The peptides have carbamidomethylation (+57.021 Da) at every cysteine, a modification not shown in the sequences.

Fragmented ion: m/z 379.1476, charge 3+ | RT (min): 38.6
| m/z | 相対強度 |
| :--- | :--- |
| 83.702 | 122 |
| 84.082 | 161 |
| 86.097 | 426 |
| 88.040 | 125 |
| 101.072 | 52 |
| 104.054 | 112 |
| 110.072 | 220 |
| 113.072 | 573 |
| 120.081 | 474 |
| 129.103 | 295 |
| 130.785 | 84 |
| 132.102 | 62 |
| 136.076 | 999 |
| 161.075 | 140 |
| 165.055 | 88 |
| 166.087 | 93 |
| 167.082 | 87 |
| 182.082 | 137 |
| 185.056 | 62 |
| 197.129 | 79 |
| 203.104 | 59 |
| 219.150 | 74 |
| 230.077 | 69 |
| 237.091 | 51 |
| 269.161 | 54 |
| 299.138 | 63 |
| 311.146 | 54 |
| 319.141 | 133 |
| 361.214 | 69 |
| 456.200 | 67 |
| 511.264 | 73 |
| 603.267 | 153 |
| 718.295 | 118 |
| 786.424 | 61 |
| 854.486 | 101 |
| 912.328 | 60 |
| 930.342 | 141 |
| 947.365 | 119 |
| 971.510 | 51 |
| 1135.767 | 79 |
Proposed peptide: GMDNDFHHY, 0.99
Chemical formula: C49H62N14O16S; Calculated mass: 1134.4189 Da; Share of listed intensity explained: 50%; Backbone bonds with an ion: 6 of 8; From protein: Exosome complex exonuclease RRP44 (DIS3, Q9Y2L1); Position in protein: 757-765; Measured neutral mass: 1134.421 Da
Marked peaks: y1 +Y 182.082 | y2 +H 319.141 | y3 +H 456.200 | y4 +F 603.267 | y5 +D 718.295 | y7 +DN 947.365 | y7-17 930.342 | a2 161.075 | internal-DN 230.077 | imm D 88.040 | imm M 104.054 | imm H 110.072 | imm F 120.081 | imm Y 136.076

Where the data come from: Organism(s): Homo sapiens. These are peptides measured without any protease digest. Measurements were performed with Q Exactive HF as the instrument.